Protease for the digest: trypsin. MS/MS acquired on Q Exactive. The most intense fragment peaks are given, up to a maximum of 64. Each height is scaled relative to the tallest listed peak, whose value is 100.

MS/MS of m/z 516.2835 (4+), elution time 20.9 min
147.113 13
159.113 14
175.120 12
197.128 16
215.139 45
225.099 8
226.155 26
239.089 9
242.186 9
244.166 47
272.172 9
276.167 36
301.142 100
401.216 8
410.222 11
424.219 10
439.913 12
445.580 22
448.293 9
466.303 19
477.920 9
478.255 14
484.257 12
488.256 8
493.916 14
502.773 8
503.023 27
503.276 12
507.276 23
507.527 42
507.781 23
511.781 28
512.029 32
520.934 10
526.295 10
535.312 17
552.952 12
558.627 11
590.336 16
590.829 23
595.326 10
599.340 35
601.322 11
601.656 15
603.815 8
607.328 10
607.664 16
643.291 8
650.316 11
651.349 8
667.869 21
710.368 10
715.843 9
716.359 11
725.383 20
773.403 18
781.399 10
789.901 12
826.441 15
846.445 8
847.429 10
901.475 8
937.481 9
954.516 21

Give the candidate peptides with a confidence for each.
ELKLEN[+0.9840]HQENLRGQKPK
Confidence: 99%

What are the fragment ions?
147.113 (y1) | 215.139 (a2) | 226.155 (y2-H2O) | 244.166 (y2) | 424.219 (b7-H2O²⁺) | 445.580 (y11³⁺) | 466.303 (b4-H2O) | 511.781 (prec-H2O⁴⁺) | 512.029 (prec-NH3⁴⁺) | 535.312 (y9²⁺) | 590.336 (y10-H2O²⁺) | 590.829 (y10-NH3²⁺) | 599.340 (y10²⁺) | 607.328 (y15³⁺) | 607.664 (y15³⁺ isotope) | 667.869 (y11²⁺) | 710.368 (b6-H2O) | 725.383 (y12²⁺) | 789.901 (y13²⁺) | 846.445 (y14²⁺) | 847.429 (b7-H2O)

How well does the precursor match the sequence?
m/z (calc) = 516.2815; error = +4.0 ppm.

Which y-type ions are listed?
y1, y2, y9, y10, y11, y12, y13, y14 and y15.

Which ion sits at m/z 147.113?
The ion at m/z 147.113 is y1, corresponding to the last residue (K), charge 1+.

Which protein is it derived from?
Cell growth-regulating nucleolar protein (Lyar, Q08288), residues 202 to 218.